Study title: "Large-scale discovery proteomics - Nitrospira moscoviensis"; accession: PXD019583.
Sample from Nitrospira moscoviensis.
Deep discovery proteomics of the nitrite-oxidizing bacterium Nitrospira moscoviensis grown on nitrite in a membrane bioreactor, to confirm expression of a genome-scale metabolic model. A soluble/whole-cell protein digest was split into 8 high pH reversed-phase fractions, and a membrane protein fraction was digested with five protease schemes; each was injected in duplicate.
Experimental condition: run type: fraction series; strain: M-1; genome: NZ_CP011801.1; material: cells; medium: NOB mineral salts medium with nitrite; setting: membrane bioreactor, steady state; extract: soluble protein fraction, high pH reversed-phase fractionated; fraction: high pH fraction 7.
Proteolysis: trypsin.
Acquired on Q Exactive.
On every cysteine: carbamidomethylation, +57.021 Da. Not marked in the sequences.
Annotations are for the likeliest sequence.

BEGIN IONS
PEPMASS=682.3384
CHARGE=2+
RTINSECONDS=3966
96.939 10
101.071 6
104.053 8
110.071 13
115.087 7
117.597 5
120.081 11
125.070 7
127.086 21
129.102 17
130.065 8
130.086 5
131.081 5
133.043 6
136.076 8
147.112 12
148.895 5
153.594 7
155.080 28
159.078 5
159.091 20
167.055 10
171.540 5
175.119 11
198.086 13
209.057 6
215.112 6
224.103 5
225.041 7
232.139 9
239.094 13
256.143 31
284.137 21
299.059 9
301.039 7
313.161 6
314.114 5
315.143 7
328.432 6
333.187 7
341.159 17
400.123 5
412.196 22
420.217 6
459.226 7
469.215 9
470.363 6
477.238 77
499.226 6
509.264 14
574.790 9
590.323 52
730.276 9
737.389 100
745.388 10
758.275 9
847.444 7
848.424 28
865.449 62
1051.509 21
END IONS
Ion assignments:
175.119 y1
232.139 y2
333.187 y3
420.217 y4
477.238 y5
590.323 y6
737.389 y7
865.449 y8
574.790 y10²⁺
159.078 b2
499.226 b5
215.112 y2-NH3
459.226 y5-H2O
847.444 y8-H2O
848.424 y8-NH3
198.086 b3-H2O
131.081 a2
127.086 internal GP-CO
155.080 internal GP
256.143 internal PW-CO
284.137 internal PW
315.143 internal WQ
341.159 internal GPW
412.196 internal PWQ
469.215 internal GPWQ
101.071 imm Q
120.081 imm F
159.091 imm W
Proposed peptide: ASGPWQFIGSTGR
Certainty: 0.99
Could also be: -
Modified residues: none | Formula: C61H90N18O18 | Monoisotopic mass: 1362.6680 Da | Mass error: -4.3 ppm | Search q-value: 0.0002 | Protein's organism: Nitrospira moscoviensis